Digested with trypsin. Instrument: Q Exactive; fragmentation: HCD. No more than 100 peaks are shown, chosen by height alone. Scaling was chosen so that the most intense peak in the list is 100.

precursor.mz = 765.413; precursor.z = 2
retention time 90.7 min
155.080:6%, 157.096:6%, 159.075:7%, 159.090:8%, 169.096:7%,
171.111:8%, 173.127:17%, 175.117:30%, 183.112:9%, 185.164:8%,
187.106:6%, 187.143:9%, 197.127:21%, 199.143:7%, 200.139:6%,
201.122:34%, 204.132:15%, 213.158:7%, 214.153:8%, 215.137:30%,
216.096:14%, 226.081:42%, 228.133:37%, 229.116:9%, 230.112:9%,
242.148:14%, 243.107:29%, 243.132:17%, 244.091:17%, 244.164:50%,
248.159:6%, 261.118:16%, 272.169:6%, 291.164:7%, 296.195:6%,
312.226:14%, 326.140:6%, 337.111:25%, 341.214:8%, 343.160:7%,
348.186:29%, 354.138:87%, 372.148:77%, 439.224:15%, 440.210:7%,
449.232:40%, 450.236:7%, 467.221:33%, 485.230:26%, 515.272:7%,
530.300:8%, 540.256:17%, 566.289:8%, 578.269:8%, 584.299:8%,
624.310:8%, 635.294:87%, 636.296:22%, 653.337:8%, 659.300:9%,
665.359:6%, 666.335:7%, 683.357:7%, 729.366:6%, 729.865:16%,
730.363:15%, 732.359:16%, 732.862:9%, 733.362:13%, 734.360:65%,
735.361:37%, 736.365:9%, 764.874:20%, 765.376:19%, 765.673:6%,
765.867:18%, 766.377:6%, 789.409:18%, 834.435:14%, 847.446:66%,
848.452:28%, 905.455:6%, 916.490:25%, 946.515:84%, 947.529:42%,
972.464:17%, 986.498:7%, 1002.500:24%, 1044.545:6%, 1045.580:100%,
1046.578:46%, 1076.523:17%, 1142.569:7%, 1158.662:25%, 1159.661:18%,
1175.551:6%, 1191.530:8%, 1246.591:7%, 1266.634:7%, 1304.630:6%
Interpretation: ENQIVVLVGETGSGK - 99%
Mods: none
Molecular formula: C65H112N18O24
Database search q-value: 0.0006
Precursor neutral mass: 1528.811 Da
Order taken from the database: E1-N2, G14-K15
Fragment assignments:
  157.096 internal VG
  159.075 internal TG
  185.164 internal IV-CO
  187.106 y2-NH3
  199.143 internal VV
  204.132 y2
  213.158 internal IV
  214.153 internal QI-CO
  216.096 a2
  226.081 b2-H2O
  242.148 internal QI
  243.107 internal NQ
  244.091 b2
  291.164 y3
  312.226 internal IVV
  341.214 internal QIV
  348.186 y4
  354.138 b3-H2O
  372.148 b3
  449.232 y5
  450.236 y5 isotope
  467.221 b4-H2O
  485.230 b4
  566.289 b5-H2O
  578.269 y6
  584.299 b5
  635.294 y7
  636.296 y7 isotope
  665.359 b6-H2O
  666.335 b6-NH3
  734.360 y8
  735.361 y8 isotope
  736.365 y8 2nd isotope
  847.446 y9
  848.452 y9 isotope
  946.515 y10
  1045.580 y11
  1046.578 y11 isotope
  1158.662 y12
  1159.661 y12 isotope